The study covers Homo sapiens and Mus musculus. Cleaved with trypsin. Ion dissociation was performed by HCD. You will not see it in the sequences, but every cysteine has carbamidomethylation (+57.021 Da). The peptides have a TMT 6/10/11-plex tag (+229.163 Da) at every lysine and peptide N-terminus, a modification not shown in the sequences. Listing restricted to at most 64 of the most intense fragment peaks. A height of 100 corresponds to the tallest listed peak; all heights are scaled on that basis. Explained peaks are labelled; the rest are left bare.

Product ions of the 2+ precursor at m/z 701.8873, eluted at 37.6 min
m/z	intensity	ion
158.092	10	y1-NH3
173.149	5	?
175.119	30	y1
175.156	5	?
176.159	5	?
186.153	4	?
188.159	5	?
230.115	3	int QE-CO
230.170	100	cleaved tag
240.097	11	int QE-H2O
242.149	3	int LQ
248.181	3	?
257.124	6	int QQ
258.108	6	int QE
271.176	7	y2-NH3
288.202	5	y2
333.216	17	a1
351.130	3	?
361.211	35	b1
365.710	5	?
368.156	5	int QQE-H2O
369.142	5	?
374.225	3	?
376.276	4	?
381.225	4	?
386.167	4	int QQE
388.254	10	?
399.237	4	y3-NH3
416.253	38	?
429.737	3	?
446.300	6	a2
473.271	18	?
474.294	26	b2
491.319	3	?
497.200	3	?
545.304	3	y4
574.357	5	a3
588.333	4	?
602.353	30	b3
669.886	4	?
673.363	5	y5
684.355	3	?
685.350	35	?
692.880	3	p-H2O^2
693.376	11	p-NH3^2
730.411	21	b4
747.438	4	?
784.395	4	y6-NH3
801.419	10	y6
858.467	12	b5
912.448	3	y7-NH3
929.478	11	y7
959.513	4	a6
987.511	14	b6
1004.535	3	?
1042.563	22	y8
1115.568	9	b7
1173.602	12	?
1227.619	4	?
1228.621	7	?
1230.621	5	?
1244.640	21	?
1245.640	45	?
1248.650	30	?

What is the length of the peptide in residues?
A total of 9 residues.

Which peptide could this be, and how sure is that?
MLQQQEQLR
Estimated confidence: almost certain, 99%